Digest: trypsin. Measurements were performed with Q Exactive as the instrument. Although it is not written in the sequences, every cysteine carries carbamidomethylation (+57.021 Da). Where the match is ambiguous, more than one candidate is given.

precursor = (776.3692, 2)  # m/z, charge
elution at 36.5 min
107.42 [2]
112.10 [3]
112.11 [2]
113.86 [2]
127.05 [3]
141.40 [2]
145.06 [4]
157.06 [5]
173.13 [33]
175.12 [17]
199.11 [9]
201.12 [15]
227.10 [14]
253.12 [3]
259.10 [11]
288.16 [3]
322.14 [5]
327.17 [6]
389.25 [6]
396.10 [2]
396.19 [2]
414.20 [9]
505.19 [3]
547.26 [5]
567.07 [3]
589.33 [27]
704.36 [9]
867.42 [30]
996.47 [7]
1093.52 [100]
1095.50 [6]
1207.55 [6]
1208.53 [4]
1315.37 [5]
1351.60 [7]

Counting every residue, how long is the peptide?
14 residues.

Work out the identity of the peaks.
- 175.12: y1
- 389.25: y3
- 589.33: y5
- 704.36: y6
- 867.42: y7
- 996.47: y8
- 1093.52: y9
- 547.26: y9^2
- 201.12: b2
- 288.16: b3
- 327.17: b4-H2O
- 173.13: a2
- 127.05: internal-SG-H2O
- 145.06: internal-SG
- 199.11: internal-PE-CO
- 227.10: internal-PE
- 259.10: internal-SGN
- 505.19: internal-PEYD

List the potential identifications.
1. SLSGNPEYDAETIR [0.99]

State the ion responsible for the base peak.
At m/z 1093.52: y9, corresponding to the last 9 residues (PEYDAETIR), charge 1+.

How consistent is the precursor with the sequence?
Against the calculated m/z of 776.3679, the error is +1.7 ppm.

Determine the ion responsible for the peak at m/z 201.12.
m/z 201.12 is due to b2, that is, the first 2 residues (SL), charge 1+.